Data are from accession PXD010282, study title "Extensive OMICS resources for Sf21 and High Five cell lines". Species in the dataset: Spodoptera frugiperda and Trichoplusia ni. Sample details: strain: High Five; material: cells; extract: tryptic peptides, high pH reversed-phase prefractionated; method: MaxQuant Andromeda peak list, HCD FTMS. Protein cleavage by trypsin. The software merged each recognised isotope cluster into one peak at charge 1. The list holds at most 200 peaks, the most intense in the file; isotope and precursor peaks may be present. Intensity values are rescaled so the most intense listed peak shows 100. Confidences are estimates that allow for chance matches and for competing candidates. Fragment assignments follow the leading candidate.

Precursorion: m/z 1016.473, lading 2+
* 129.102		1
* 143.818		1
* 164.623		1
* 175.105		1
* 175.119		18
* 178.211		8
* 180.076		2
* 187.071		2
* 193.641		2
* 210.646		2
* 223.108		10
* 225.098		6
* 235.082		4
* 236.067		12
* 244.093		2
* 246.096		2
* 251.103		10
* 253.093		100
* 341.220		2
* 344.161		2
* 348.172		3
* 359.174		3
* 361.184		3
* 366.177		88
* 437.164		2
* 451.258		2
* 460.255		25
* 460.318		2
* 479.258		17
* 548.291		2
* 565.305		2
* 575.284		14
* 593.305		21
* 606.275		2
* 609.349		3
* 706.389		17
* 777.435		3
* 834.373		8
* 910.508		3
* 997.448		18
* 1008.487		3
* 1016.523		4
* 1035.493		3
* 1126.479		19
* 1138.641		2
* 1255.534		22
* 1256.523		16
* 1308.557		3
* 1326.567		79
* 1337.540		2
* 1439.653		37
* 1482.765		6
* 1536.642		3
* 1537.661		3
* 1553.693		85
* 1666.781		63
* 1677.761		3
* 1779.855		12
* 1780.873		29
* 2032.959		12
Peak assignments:
| m/z | ion |
|---|---|
| 175.119 | y1 |
| 361.184 | y3 |
| 460.255 | y4 |
| 575.284 | y5 |
| 834.373 | y7 |
| 997.448 | y8 |
| 1126.479 | y9 |
| 1255.534 | y10 |
| 1326.567 | y11 |
| 1439.653 | y12 |
| 1553.693 | y13 |
| 1666.781 | y14 |
| 1779.855 | y15 |
| 253.093 | b2 |
| 366.177 | b3 |
| 479.258 | b4 |
| 593.305 | b5 |
| 706.389 | b6 |
| 777.435 | b7 |
| 1035.493 | b9 |
| 344.161 | y3-NH3 |
| 1308.557 | y11-H2O |
| 1536.642 | y13-NH3 |
| 235.082 | b2-H2O |
| 348.172 | b3-H2O |
| 225.098 | a2 |
| 187.071 | AD internal |
| 244.093 | QD internal |
| 341.220 | LLN internal |
Sequence: DHLLNLAEEYMQDVADR - 0.99
Share of listed intensity explained: 82%; Bonds covered: 13 of 16; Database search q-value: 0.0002; Stretches of unproven order: D1-H2, M11-Q12, A15-D16